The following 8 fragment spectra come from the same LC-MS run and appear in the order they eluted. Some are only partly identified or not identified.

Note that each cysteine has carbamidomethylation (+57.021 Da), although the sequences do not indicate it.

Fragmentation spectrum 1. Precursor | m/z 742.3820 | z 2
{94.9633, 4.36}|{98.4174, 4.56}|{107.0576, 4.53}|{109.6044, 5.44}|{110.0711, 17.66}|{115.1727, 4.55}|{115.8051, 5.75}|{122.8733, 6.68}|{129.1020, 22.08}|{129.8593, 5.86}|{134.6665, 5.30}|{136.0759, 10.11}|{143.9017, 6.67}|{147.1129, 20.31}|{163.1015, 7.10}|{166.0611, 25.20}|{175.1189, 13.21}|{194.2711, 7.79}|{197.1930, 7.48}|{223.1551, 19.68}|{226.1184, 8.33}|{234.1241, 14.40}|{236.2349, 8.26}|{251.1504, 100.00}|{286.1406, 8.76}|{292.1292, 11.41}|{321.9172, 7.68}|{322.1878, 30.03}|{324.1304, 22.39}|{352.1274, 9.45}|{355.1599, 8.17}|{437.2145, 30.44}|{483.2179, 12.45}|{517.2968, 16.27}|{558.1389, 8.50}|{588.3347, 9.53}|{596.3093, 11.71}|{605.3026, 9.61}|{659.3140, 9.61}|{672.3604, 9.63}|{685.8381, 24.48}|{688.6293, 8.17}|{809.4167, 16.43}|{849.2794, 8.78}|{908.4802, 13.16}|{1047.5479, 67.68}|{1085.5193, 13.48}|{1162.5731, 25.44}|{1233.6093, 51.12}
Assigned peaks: 147.1129 = y1 +K | 517.2968 = y4 +QLE | 588.3347 = y5 +A | 1047.5479 = y9 | 1162.5731 = y10 +D | 1233.6093 = y11 +A | 685.8381 = y12++ +H | 251.1504 = b2 +LH | 322.1878 = b3 +A | 437.2145 = b4 +D | 129.1020 = y1-H2O | 223.1551 = a2 | 324.1304 = internal HAD | 659.3140 = internal P(ox)AFQAQ | 110.0711 = immonium H
Proposed peptide: LHADP(ox)AFQAQLEK
Confidence: 55%

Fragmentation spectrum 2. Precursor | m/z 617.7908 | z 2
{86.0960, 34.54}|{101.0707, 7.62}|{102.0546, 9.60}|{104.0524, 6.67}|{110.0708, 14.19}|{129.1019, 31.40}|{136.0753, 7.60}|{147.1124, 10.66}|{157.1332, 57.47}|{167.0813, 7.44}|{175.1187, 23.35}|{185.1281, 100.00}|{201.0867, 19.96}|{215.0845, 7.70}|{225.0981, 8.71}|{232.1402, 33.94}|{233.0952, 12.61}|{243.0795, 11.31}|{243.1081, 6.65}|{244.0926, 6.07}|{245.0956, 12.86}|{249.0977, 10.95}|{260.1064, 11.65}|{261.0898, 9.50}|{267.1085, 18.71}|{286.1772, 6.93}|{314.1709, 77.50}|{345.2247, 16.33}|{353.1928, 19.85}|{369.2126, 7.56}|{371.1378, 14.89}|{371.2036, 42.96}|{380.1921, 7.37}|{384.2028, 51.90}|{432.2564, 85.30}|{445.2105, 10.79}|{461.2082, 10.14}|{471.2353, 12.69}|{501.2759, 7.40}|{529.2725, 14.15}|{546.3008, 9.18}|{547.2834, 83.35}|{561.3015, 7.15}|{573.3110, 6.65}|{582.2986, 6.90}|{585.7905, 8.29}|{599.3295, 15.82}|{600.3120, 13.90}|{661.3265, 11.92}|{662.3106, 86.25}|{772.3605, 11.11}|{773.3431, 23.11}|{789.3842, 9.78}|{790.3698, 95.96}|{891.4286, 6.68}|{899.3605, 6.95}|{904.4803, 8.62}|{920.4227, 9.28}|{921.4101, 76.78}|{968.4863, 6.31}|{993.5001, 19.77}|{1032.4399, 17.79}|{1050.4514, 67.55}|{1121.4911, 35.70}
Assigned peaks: 175.1187 = y1 +R | 232.1402 = y2 +G | 345.2247 = y3 +I | 432.2564 = y4 +S | 547.2834 = y5 +N(deam) | 662.3106 = y6 +D | 790.3698 = y7 +Q | 921.4101 = y8 +M | 461.2082 = y8++ | 1050.4514 = y9 +E | 1121.4911 = y10 +A | 185.1281 = b2 +LA | 314.1709 = b3 +E | 445.2105 = b4 +M | 529.2725 = y5-H2O | 772.3605 = y7-H2O | 773.3431 = y7-NH3 | 1032.4399 = y9-H2O | 157.1332 = a2 | 286.1772 = a3 | 201.0867 = internal AE | 233.0952 = internal EM-CO | 243.0795 = internal EM-H2O | 244.0926 = internal QD | 260.1064 = internal MQ | 261.0898 = internal EM | 86.0960 = immonium L/I | 101.0707 = immonium Q | 102.0546 = immonium E | 104.0524 = immonium M
Proposed peptide: LAEMQDN(deam)SIGR
Confidence: 99%
Elemental formula: C49H83N15O20S | Mass error: +0.9 ppm | Stretches of unproven order: none

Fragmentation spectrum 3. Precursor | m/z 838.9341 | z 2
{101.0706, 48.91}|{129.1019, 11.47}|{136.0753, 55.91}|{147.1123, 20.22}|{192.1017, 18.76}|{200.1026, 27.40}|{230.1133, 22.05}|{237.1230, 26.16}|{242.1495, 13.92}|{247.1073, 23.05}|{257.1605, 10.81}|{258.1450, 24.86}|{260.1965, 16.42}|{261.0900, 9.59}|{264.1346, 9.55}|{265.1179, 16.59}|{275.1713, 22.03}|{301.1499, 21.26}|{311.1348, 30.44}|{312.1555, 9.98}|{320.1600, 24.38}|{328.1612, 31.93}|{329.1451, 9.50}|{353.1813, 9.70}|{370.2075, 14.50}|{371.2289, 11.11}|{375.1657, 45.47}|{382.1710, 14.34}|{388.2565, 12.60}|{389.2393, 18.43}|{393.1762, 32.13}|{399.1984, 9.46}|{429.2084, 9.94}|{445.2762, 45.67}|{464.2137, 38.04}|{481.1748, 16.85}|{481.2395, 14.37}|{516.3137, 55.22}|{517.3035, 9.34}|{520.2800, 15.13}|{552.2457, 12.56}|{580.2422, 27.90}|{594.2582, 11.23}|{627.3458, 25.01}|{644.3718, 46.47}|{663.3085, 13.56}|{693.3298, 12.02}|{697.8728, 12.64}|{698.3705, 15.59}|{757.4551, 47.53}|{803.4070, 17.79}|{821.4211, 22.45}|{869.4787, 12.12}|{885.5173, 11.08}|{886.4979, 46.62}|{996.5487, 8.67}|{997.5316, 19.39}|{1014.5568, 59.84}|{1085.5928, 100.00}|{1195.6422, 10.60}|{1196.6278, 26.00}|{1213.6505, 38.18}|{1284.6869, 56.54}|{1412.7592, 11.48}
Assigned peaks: 147.1123 = y1 +K | 275.1713 = y2 +Q | 388.2565 = y3 +I | 445.2762 = y4 +G | 516.3137 = y5 +A | 644.3718 = y6 +Q | 757.4551 = y7 +I | 886.4979 = y8 +Q(deam) | 1014.5568 = y9 +Q | 1085.5928 = y10 +A | 1213.6505 = y11 +Q | 1284.6869 = y12 +A | 1412.7592 = y13 +Q | 265.1179 = b2 +YT | 393.1762 = b3 +Q | 464.2137 = b4 +A | 663.3085 = b6 +QA | 129.1019 = y1-H2O | 257.1605 = y2-H2O | 258.1450 = y2-NH3 | 371.2289 = y3-NH3 | 627.3458 = y6-NH3 | 869.4787 = y8-NH3 | 997.5316 = y9-NH3 | 1196.6278 = y11-NH3 | 698.3705 = y13-NH3++ | 247.1073 = b2-H2O | 375.1657 = b3-H2O | 237.1230 = a2 | 200.1026 = internal QA | 230.1133 = internal TQ | 242.1495 = internal IQ | 301.1499 = internal TQA | 328.1612 = internal QAQ | 329.1451 = internal AQQ(deam) | 370.2075 = internal IQAG | 399.1984 = internal QAQA | 429.2084 = internal TQAQ | 101.0706 = immonium Q | 136.0753 = immonium Y
Proposed peptide: YTQAQAQQ(deam)IQAGIQK
Confidence: 90%
Not ruled out: YTQAQAQ(deam)QIQAGIQK (prob. 10%)
Elemental formula: C72H117N21O25 | Mass error: +0.4 ppm | Stretches of unproven order: Y1-T2

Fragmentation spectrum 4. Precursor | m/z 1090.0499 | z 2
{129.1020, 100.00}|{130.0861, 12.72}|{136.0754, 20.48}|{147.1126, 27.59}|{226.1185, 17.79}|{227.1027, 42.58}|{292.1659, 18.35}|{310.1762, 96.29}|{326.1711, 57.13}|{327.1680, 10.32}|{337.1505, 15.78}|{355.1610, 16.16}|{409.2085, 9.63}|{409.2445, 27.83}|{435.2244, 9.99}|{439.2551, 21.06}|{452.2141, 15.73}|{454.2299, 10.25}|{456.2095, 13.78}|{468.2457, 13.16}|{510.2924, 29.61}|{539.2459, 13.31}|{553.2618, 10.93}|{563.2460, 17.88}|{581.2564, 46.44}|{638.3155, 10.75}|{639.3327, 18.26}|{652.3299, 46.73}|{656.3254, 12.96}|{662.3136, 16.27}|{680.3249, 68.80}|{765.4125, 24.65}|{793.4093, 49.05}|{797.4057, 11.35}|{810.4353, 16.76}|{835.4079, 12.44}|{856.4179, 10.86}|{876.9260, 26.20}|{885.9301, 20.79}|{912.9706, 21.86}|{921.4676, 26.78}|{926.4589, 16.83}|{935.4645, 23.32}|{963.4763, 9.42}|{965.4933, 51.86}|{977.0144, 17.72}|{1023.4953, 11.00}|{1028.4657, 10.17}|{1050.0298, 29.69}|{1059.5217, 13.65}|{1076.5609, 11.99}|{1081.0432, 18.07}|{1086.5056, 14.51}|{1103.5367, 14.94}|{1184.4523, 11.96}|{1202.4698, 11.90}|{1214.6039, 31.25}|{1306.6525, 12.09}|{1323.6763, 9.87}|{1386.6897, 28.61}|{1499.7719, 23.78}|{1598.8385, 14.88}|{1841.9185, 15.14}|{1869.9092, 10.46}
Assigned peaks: 147.1126 = y1 +K | 452.2141 = y4 +TGM(ox) | 680.3249 = y6 +DL | 793.4093 = y7 +L | 921.4676 = y8 +Q | 1869.9092 = y16 | 1386.6897 = b12 | 1499.7719 = b13 +L | 129.1020 = y1-H2O | 130.0861 = y1-NH3 | 662.3136 = y6-H2O | 1081.0432 = p-H2O++ | 136.0754 = immonium Y
Proposed peptide: (+26)-LLGIDNNYELSQLDLTGM(ox)K
Confidence: 30%

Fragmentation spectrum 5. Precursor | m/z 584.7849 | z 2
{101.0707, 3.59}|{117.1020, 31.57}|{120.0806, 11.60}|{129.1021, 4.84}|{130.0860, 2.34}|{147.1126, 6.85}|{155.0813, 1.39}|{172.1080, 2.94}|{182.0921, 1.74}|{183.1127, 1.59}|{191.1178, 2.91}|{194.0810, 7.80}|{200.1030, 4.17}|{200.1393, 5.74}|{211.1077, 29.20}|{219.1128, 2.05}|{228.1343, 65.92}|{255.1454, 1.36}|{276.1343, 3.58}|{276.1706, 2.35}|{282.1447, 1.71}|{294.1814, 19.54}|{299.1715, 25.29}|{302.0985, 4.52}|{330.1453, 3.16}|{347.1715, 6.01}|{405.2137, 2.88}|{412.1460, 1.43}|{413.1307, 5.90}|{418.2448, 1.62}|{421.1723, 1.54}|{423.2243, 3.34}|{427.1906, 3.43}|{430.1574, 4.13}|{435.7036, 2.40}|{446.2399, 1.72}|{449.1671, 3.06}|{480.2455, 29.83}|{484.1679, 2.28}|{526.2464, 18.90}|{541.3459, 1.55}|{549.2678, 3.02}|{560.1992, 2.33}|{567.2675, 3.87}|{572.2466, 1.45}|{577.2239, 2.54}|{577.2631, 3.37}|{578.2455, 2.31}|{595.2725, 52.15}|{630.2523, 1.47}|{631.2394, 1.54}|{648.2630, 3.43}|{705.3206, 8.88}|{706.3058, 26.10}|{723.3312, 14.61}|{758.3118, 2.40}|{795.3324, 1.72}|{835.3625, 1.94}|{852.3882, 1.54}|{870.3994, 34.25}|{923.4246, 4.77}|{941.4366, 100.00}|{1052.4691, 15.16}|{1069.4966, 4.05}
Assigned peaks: 147.1126 = y1 +K | 294.1814 = y2 +F | 423.2243 = y3 +E | 480.2455 = y4 +G | 595.2725 = y5 +N(deam) | 723.3312 = y6 +Q | 870.3994 = y7 +F | 435.7036 = y7++ | 941.4366 = y8 +A | 1069.4966 = y9 +Q | 228.1343 = b2 +VQ | 299.1715 = b3 +A | 446.2399 = b4 +F | 129.1021 = y1-H2O | 130.0860 = y1-NH3 | 276.1706 = y2-H2O | 405.2137 = y3-H2O | 577.2631 = y5-H2O | 578.2455 = y5-NH3 | 705.3206 = y6-H2O | 706.3058 = y6-NH3 | 852.3882 = y7-H2O | 427.1906 = y7-NH3++ | 923.4246 = y8-H2O | 1052.4691 = y9-NH3 | 526.2464 = y9-H2O++ | 211.1077 = b2-NH3 | 282.1447 = b3-NH3 | 200.1393 = a2 | 418.2448 = a4 | 172.1080 = internal QA-CO | 191.1178 = internal AF-CO | 200.1030 = internal QA | 219.1128 = internal AF | 276.1343 = internal FQ | 302.0985 = internal N(deam)GE | 347.1715 = internal QAF | 430.1574 = internal QN(deam)GE | 449.1671 = internal N(deam)GEF | 101.0707 = immonium Q | 120.0806 = immonium F
Proposed peptide: VQAFQN(deam)GEFK
Confidence: 99%
Elemental formula: C53H77N13O17 | Mass error: -0.7 ppm | Stretches of unproven order: none

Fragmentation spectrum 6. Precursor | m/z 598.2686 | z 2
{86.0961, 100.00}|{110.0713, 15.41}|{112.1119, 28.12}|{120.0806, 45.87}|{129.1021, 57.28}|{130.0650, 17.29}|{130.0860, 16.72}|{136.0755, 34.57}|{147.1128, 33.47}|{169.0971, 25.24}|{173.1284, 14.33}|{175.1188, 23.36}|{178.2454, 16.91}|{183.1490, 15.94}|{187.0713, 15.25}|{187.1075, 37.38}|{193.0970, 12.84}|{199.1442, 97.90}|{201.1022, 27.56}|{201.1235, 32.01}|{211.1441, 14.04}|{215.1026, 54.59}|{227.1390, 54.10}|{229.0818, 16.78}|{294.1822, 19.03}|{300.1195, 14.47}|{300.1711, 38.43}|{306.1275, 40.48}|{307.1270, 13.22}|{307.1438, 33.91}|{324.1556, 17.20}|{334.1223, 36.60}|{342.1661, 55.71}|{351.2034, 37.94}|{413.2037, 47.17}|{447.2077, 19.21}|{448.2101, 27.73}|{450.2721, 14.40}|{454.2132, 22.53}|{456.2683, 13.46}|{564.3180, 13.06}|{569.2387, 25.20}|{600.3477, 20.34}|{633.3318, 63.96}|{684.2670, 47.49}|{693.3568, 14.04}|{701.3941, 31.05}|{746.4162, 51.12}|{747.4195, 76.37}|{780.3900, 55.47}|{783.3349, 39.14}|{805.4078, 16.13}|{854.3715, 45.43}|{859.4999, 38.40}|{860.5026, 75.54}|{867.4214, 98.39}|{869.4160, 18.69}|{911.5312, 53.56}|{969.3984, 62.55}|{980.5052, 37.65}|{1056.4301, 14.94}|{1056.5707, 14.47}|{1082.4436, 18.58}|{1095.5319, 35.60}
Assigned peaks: 147.1128 = y1 +K | 307.1438 = y2 +C | 454.2132 = y3 +F | 569.2387 = y4 +D | 684.2670 = y5 +D | 783.3349 = y6 +V | 854.3715 = y7 +A | 969.3984 = y8 +D | 1056.4301 = y9 +S | 227.1390 = b2 +(+26)-IS | 342.1661 = b3 +D | 413.2037 = b4 +A | 129.1021 = y1-H2O | 130.0860 = y1-NH3 | 334.1223 = y5-NH3++ | 324.1556 = b3-H2O | 112.1119 = a1 | 199.1442 = a2 | 86.0961 = immonium L/I | 120.0806 = immonium F
Proposed peptide: (+26)-ISDAVDDFCK
Confidence: 85%
Mass error: -0.0 ppm | Stretches of unproven order: none

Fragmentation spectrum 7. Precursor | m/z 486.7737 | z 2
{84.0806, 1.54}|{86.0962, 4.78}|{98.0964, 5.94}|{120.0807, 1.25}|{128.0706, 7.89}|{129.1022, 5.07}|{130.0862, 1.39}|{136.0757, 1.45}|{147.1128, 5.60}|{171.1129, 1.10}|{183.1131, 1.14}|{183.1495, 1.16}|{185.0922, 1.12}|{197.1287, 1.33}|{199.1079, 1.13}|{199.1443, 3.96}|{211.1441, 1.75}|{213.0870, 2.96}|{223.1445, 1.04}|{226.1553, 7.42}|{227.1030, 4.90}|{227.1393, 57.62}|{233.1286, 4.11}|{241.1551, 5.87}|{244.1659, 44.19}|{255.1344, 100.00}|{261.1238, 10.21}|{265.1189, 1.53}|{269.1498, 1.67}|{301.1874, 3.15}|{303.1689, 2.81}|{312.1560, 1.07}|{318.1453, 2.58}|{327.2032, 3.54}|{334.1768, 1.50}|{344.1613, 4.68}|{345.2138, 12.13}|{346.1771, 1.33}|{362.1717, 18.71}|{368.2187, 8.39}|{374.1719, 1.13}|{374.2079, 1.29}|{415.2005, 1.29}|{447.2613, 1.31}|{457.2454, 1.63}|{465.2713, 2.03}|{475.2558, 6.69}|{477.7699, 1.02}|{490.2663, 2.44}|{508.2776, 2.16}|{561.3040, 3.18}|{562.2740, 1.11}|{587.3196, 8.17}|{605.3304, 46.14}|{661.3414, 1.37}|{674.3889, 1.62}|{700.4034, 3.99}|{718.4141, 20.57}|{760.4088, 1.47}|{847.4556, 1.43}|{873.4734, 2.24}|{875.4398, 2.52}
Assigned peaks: 147.1128 = y1 +K | 244.1659 = y2 +P | 345.2138 = y3 +T | 508.2776 = y4 +Y | 605.3304 = y5 +P | 303.1689 = y5++ | 718.4141 = y6 +I | 847.4556 = y7 +E | 255.1344 = b2 +(+26)-VE | 368.2187 = b3 +I | 465.2713 = b4 +P | 129.1022 = y1-H2O | 130.0862 = y1-NH3 | 226.1553 = y2-H2O | 327.2032 = y3-H2O | 490.2663 = y4-H2O | 587.3196 = y5-H2O | 700.4034 = y6-H2O | 447.2613 = b4-H2O | 98.0964 = a1 | 227.1393 = a2 | 477.7699 = p-H2O++ | 171.1129 = internal TP-CO | 183.1495 = internal IP-CO | 199.1079 = internal TP | 211.1441 = internal IP | 233.1286 = internal PY-CO | 261.1238 = internal PY | 265.1189 = internal YT | 344.1613 = internal PYT-H2O | 362.1717 = internal PYT | 374.2079 = internal IPY | 475.2558 = internal IPYT | 84.0806 = immonium K-NH3 | 86.0962 = immonium L/I | 136.0757 = immonium Y
Proposed peptide: (+26)-VEIPYTPK
Confidence: 90%
Mass error: +0.1 ppm | Stretches of unproven order: none

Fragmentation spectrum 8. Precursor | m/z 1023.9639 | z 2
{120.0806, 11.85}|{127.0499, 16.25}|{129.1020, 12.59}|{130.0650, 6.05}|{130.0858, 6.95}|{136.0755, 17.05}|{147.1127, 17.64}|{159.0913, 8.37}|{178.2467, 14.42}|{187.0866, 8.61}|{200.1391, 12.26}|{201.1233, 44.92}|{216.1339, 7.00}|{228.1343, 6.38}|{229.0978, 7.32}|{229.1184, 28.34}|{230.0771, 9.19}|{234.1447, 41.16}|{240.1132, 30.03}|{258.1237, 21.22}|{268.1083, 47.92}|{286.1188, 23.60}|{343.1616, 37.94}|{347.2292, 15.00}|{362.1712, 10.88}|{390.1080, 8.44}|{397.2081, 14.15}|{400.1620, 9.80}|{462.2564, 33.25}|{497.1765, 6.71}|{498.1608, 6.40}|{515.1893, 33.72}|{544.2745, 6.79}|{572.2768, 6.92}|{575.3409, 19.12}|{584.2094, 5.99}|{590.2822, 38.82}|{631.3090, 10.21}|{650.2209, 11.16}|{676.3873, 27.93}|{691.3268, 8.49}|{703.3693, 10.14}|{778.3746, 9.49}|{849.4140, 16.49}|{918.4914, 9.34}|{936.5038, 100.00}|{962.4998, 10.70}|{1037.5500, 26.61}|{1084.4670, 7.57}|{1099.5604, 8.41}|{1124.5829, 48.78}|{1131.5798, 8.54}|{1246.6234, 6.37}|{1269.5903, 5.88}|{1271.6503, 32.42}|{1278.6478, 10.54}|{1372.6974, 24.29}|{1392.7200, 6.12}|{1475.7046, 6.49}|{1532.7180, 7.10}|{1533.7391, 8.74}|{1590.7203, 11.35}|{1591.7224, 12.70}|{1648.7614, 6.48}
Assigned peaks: 147.1127 = y1 +K | 234.1447 = y2 +S | 347.2292 = y3 +L | 462.2564 = y4 +D | 575.3409 = y5 +L | 676.3873 = y6 +T | 936.5038 = y8 +PY | 1037.5500 = y9 +T | 1124.5829 = y10 +S | 1271.6503 = y11 +F | 1372.6974 = y12 +T | 1532.7180 = y13 +C | 286.1188 = b2 +(ac)-GW | 400.1620 = b3 +N | 515.1893 = b4 +D | 129.1020 = y1-H2O | 130.0858 = y1-NH3 | 216.1339 = y2-H2O | 918.4914 = y8-H2O | 268.1083 = b2-H2O | 497.1765 = b4-H2O | 498.1608 = b4-NH3 | 258.1237 = a2 | 201.1233 = internal LS | 229.1184 = internal LD | 230.0771 = internal ND | 362.1712 = internal TPY | 390.1080 = internal NDC | 590.2822 = internal PYTLD | 703.3693 = internal PYTLDL | 120.0806 = immonium F | 136.0755 = immonium Y | 159.0913 = immonium W
Proposed peptide: (ac)-GWNDCTFSTPYTLDLSK
Confidence: 60%

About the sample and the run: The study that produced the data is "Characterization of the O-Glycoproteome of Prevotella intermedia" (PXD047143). The biological source of the sample is Prevotella intermedia ATCC 25611 = DSM 20706. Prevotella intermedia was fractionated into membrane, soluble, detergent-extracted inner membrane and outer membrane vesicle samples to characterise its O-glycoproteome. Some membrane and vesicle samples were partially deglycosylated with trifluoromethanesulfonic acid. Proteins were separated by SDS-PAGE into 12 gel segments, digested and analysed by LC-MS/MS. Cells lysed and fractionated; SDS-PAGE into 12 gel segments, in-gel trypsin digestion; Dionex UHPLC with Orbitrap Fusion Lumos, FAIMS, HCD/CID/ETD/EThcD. Sample details: strain: ATCC 25611. Protease for the digest: trypsin. The instrument used was Orbitrap Fusion Lumos.